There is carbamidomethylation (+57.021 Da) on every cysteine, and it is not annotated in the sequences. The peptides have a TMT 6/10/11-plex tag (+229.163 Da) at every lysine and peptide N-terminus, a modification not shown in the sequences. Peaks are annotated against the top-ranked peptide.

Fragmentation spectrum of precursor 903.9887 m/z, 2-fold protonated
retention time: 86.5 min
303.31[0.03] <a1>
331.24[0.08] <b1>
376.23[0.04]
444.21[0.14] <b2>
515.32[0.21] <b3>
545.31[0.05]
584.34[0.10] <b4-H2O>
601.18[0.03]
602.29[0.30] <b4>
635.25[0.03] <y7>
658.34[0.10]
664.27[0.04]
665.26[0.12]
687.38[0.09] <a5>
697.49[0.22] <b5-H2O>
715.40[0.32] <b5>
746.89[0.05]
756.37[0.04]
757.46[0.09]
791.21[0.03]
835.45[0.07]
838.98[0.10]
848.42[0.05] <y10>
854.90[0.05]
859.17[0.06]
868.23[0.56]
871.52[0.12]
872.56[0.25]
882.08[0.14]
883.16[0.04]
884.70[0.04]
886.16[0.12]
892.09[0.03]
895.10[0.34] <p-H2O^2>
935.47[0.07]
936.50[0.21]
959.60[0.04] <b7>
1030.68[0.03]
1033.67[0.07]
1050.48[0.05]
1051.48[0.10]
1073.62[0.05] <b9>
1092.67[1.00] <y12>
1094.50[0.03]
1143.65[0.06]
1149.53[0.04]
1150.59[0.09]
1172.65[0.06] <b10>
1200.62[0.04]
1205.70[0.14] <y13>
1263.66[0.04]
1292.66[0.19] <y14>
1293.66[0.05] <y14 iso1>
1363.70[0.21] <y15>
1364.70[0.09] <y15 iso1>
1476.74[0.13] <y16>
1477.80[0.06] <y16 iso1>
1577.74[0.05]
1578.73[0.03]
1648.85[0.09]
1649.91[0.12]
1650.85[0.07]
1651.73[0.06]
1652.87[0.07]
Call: TLASLPFGGVGASGMGR (0.99)
Mods: only the fixed ones; Elemental formula: C76[13C]4H132N21[15N]O23S; Theoretical neutral mass: 1805.9661 Da; Precursor error: -1.8 ppm; Protein: Aldehyde dehydrogenase family 3 member B1 (ALDH3B1, P43353); Position in protein: 396-412; Observed mass: 1805.963 Da; Order taken from the database: P6-F7, G11-R17

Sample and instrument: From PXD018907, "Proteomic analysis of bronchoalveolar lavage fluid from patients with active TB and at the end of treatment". Sample: Homo sapiens. Experimental condition: material: bronchoalveolar lavage fluid supernatant; mixed groups: active TB pretreatment and end of treatment in one TMT set; extract: albumin and IgG depleted, C18 StageTip fractionated peptides; fraction: fraction 8. Protease used: trypsin. The measurements used Orbitrap Fusion Lumos as the mass spectrometer and CID for fragmentation. Fragment m/z values are accurate only to about 0.5.